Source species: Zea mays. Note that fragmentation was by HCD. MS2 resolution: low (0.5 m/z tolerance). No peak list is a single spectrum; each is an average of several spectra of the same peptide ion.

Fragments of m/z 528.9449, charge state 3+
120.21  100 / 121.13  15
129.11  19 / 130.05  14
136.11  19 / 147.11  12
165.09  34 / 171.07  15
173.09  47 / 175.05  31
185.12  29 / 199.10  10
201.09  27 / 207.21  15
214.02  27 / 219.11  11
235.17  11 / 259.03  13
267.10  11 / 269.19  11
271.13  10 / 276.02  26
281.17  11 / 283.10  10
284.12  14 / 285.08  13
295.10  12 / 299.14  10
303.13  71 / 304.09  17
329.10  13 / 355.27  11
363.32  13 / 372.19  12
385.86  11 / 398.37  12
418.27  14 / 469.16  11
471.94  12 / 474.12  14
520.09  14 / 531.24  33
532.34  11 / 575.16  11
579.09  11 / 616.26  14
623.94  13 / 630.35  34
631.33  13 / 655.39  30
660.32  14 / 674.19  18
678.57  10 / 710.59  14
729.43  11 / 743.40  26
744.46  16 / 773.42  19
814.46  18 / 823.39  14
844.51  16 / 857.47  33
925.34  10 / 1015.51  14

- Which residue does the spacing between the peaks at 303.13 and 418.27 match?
  The distance between the peaks is 115.14, which fits the residue mass of aspartate (D), 115.03.

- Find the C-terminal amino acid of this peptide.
  R (arginine).

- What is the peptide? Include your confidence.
  FQFM(+15.99)NSALVLDKR, confident, 99%

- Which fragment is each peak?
  175.05 y1, 303.13 y2, 418.27 y3, 531.24 y4, 630.35 y5, 743.40 y6, 372.19 y6++, 814.46 y7, 1015.51 y9, 655.39 y11++, 276.02 b2, 259.03 b2-NH3, 469.16 b8-H2O++, 120.21 immonium F, 532.34 y4 13C, 631.33 y5 13C, 744.46 y6 13C

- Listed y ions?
  y1, y2, y3, y4, y5, y6, y7, y9 and y11.

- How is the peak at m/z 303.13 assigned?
  At m/z 303.13: y2, corresponding to the last 2 residues (KR), charge 1+.

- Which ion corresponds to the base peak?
  The ion at m/z 120.21 is immonium F, corresponding to the immonium ion of phenylalanine.

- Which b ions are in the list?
  b2.